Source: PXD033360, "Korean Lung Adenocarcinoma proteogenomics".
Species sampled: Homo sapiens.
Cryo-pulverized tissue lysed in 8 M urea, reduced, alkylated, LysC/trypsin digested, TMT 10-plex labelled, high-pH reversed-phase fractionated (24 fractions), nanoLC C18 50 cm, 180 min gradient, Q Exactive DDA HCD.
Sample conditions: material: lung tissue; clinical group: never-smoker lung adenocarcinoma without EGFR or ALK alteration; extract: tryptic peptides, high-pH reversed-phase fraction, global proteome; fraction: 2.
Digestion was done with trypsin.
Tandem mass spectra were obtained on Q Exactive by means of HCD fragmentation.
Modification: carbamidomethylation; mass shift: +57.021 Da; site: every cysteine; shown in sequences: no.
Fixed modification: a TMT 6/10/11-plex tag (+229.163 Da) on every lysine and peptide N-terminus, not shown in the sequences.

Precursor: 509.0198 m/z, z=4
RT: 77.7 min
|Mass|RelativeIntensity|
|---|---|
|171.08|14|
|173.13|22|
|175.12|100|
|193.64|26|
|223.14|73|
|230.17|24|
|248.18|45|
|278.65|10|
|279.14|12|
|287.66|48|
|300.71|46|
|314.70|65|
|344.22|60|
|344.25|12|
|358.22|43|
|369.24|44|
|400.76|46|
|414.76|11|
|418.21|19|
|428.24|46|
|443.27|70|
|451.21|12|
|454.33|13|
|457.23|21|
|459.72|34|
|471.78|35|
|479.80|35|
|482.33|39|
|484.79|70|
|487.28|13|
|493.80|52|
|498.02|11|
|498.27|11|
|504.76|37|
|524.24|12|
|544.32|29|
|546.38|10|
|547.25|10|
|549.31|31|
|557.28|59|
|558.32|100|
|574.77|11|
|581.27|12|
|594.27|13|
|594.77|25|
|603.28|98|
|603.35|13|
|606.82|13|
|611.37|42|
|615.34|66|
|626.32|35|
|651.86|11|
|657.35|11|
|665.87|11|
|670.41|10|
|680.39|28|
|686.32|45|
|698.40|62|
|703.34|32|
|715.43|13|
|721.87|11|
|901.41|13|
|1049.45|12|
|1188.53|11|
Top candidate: RLQ[Deamidated]SIGTENTEENRR
Match confidence: confident, 98%
Alternatives: n/a
Modified residues: deamidation on Q3
Precursor error: +0.0 ppm
Explained intensity: 69%
Backbone bonds with an ion: 12 of 14
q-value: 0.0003
From protein: Fructose-bisphosphate aldolase A (ALDOA, P04075)
Position in protein: 43-57
Ions assigned: 175.12 = y1; 193.64 = b1(2+); 223.14 = y3(2+); 230.17 = tag ion; 278.65 = y4-H2O(2+); 279.14 = y4-NH3(2+); 287.66 = y4(2+); 314.70 = b3(2+); 358.22 = b4(2+); 414.76 = b5(2+); 428.24 = y3-NH3; 443.27 = b6(2+); 451.21 = y7-NH3(2+); 459.72 = y7(2+); 482.33 = b2-NH3; 484.79 = b7-H2O(2+); 493.80 = b7(2+); 504.76 = prec-NH3(4+); 524.24 = y8(2+); 549.31 = b8-H2O(2+); 557.28 = y4-NH3; 558.32 = b8(2+); 574.77 = y9(2+); 594.27 = y10-H2O(2+); 594.77 = y10-NH3(2+); 603.28 = y10(2+); 606.82 = b9-NH3(2+); 611.37 = b3-NH3; 615.34 = b9(2+); 657.35 = b10-NH3(2+); 665.87 = b10(2+); 686.32 = y5-NH3; 698.40 = b4-NH3; 715.43 = b4; 721.87 = b11-NH3(2+); 901.41 = y7-NH3; 1188.53 = y10-NH3